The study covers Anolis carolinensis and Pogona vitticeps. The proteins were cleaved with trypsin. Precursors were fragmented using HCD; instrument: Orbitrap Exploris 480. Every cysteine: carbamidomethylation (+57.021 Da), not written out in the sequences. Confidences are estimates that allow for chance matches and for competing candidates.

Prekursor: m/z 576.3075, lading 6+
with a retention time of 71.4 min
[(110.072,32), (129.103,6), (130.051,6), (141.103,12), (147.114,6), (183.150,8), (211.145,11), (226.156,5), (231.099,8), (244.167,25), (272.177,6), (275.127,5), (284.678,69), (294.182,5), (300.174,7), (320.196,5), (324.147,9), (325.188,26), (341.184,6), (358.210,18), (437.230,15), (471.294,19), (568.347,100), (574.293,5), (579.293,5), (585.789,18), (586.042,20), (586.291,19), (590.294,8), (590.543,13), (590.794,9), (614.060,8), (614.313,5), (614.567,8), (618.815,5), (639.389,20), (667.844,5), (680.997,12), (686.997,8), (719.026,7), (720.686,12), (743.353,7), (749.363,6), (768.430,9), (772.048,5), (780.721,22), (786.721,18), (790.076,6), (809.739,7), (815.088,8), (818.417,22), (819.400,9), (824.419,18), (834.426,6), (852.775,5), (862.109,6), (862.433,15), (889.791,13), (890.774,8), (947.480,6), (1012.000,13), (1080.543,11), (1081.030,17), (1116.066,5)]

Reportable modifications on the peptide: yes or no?
None.

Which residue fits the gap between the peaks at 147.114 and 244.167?
The difference is 97.053, which corresponds to proline (P), residue mass 97.053.

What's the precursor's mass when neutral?
Mass (neutral) 3451.801 Da, computed as (m/z − 1.00728) × 6.

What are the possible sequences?
- IWHHTFYNELRVAPEEHPTLLTEAPLNPK 99%

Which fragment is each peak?
y1 = 147.114; y2 = 244.167; y3 = 358.210; y4 = 471.294; y5 = 568.347; y5 2+ = 284.678; y6 = 639.389; y6 2+ = 320.196; y7 = 768.430; b2 = 300.174; b3 = 437.230; b4 = 574.293; b13 2+ = 834.426; b15 2+ = 947.480; b16 2+ = 1012.000; b17 2+ = 1080.543; b17 3+ = 720.686; b19 3+ = 786.721; b20 3+ = 824.419; b21 3+ = 862.109; y1-H2O = 129.103; y2-H2O = 226.156; y3-NH3 = 341.184; a2 = 272.177; internal PL-CO = 183.150; internal PL = 211.145; internal TE = 231.099; internal HH = 275.127; internal WH = 324.147; internal PLN = 325.188; imm H = 110.072

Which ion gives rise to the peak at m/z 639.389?
The ion observed at m/z 639.389 is y6. It represents the last 6 residues (APLNPK), charge 1+.

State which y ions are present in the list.
y1, y2, y3, y4, y5, y6 and y7.